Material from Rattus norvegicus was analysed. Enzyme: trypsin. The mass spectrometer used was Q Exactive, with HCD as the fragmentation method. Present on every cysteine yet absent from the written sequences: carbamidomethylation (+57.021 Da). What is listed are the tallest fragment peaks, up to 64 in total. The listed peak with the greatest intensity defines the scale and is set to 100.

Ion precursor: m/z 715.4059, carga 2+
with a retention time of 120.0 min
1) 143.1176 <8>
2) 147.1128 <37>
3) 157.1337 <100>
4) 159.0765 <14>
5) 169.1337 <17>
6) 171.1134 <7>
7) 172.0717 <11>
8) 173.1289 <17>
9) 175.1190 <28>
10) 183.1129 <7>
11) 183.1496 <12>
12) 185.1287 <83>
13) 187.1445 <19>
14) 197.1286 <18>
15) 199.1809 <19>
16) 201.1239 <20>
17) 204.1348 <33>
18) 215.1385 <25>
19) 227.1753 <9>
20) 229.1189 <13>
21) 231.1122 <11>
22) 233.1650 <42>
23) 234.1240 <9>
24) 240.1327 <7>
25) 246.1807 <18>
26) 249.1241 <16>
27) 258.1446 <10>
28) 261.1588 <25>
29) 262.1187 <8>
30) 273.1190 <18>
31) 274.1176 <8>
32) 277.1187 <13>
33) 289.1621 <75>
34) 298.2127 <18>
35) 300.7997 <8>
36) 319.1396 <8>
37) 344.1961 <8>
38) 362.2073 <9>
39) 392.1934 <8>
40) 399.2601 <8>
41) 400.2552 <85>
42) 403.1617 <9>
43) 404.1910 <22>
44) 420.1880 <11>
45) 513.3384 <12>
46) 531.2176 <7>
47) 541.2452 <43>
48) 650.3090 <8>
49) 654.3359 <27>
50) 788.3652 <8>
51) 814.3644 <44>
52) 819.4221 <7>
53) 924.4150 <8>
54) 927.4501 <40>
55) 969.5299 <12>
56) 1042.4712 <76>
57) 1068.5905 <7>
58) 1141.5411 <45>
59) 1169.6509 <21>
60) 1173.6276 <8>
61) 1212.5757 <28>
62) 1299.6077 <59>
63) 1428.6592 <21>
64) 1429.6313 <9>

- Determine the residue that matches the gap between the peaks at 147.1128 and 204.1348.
  The interval measures 57.0220 and matches glycine (G), residue mass 57.0215.

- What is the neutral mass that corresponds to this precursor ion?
  Take the m/z, subtract 1.00728, multiply what remains by 2, and you get 1428.797 Da.

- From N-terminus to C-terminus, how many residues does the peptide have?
  It has 13 residues.

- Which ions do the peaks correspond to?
  y1 147.1128, y2 204.1348, y4 400.2552, y5 513.3384, y9 969.5299, y11 1169.6509, b2 261.1588, b3 362.2073, b3-H2O 344.1961, a2 233.1650

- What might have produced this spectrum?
  IFTVDNNLLPVGK
Conf.: firm, 99%
Likely interfering peptide: ALLTGNFESAVDLCLHDNR/3 at m/z 715.68, with y1 175.1190, b2 185.1287, y2 289.1621, b3 298.2127, b4 399.2601, y3 404.1910, y4 541.2452, y6 814.3644, y7 927.4501, y8 1042.4712, y9 1141.5411, y10 1212.5757, y11 1299.6077, y12 1428.6592